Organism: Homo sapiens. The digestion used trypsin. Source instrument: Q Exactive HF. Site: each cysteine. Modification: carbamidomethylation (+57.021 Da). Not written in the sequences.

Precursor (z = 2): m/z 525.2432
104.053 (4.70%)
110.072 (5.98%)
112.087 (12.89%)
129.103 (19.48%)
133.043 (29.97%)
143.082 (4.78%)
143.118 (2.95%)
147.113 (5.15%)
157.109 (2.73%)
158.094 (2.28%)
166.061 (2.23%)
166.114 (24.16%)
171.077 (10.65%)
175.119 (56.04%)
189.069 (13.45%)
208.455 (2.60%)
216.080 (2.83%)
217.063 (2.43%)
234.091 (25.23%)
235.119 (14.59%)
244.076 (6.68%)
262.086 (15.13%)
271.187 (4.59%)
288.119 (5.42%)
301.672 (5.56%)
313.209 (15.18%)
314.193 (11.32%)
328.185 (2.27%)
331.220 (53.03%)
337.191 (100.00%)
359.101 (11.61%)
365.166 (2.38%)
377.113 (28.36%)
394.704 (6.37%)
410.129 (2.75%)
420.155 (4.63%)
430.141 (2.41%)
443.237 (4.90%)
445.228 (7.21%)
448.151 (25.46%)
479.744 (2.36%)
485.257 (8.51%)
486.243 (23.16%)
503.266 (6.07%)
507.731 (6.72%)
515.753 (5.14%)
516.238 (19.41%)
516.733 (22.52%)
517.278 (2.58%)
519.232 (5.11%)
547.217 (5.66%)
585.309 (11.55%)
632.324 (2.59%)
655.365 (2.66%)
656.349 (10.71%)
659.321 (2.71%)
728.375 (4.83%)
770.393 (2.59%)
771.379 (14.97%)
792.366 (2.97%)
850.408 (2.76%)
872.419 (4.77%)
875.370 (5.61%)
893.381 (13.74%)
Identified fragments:
* 112.087 = R-NH3 immonium
* 133.043 = a1
* 157.109 = y1-H2O
* 158.094 = y1-NH3
* 175.119 = y1
* 234.091 = a2
* 244.076 = b2-H2O
* 262.086 = b2
* 288.119 = int. TDA
* 301.672 = y5(2+)
* 313.209 = y2-H2O
* 314.193 = y2-NH3
* 328.185 = y6-H2O(2+)
* 331.220 = y2
* 337.191 = y6(2+)
* 359.101 = b3-H2O
* 377.113 = b3
* 394.704 = y7(2+)
* 420.155 = a4
* 430.141 = b4-H2O
* 445.228 = y8(2+)
* 448.151 = b4
* 485.257 = y4-H2O
* 486.243 = y4-NH3
* 503.266 = y4
* 516.238 = parent-H2O(2+)
* 516.733 = parent-NH3(2+)
* 547.217 = b5
* 585.309 = y5-NH3
* 655.365 = y6-H2O
* 656.349 = y6-NH3
* 770.393 = y7-H2O
* 771.379 = y7-NH3
* 872.419 = y8-NH3
* 875.370 = b8
What it could be:
1. CTDAVGDRR (prob. 0.99)
PTMs: only the fixed ones | Molecular formula: C39H68N16O16S | Theoretical neutral mass: 1048.4720 Da | Error: -0.1 ppm | Measured neutral mass: 1048.472 Da